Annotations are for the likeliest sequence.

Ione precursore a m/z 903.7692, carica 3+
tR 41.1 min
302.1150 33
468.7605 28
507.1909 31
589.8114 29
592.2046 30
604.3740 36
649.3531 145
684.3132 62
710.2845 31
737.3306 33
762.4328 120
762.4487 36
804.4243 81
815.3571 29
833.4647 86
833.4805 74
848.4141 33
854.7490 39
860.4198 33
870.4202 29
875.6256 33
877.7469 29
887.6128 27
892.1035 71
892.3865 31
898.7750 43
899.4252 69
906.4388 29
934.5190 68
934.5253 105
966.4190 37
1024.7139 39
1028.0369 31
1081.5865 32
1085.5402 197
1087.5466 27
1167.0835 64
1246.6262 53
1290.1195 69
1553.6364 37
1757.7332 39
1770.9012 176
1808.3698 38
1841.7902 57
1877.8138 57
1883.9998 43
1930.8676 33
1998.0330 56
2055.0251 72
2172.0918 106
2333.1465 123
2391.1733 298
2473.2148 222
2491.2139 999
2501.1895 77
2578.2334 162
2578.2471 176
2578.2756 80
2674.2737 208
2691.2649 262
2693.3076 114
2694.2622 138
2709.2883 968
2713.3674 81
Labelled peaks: y5 604.3740, y15++ 804.4243, y16 1770.9012, y17 1883.9998, y18 1998.0330, y19 2055.0251, y19++ 1028.0369, y20++ 1085.5402, y21 2333.1465, y21++ 1167.0835, y23 2491.2139, y24 2578.2471, y23-H2O 2473.2148, b3-H2O 302.1150, prec 2709.2883
Match: MSTGYDGNIYATSNAGNQFLQ(deam)ISKK
Certainty: 0.70
Also possible: MSTGYDGNIYATSNAGNQ(deam)FLQISKK, 0.05; MSTGYDGNIYATSN(deam)AGNQFLQISKK, 0.05
Precursor neutral mass: 2708.286 Da

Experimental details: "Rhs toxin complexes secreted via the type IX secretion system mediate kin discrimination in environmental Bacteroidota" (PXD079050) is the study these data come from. Material from Chryseobacterium nematophagum was analysed. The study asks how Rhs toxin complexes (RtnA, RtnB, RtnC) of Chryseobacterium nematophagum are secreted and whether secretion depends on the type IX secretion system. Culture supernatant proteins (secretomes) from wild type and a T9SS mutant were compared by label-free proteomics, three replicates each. Conditions of this sample: material: culture supernatant (secreted proteins); genotype: wild type; time: overnight culture; extract: TCA precipitation. Proteins were proteolysed with trypsin. Mass spectrometer used: timsTOF HT.